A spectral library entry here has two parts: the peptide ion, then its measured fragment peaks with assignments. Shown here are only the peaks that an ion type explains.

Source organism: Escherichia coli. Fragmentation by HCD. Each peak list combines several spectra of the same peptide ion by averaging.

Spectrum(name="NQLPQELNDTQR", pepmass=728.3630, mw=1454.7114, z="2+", mz_values=[175.119, 226.083, 243.109, 339.168, 355.162, 356.194, 404.227, 550.772, 551.265, 633.298, 746.383, 875.424, 1003.489, 1100.535, 1213.615], intensity_values=[19, 36, 98, 8, 7, 33, 13, 21, 9, 8, 9, 9, 7, 100, 12], label=["y1", "b2-NH3", "b2", "b3-NH3", "internal PQE", "b3", "y3", "y9++", "y9++ 13C", "y5", "y6", "y7", "y8", "y9", "y10"])
Posterior probability: 99%

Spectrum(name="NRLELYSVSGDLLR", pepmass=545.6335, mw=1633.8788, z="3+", mz_values=[175.119, 226.119, 244.130, 331.161, 401.288, 513.280, 573.337, 626.364, 660.369, 759.437, 761.433, 789.426, 846.466, 858.448, 876.458], intensity_values=[44, 15, 20, 57, 24, 30, 40, 46, 100, 17, 14, 21, 28, 37, 26], label=["y1", "internal VSG-H2O", "internal VSG", "internal SVSG", "y3", "b4", "y5", "b5", "y6", "y7", "a6", "b6", "y8", "b7-H2O", "b7"])
Posterior probability: 99%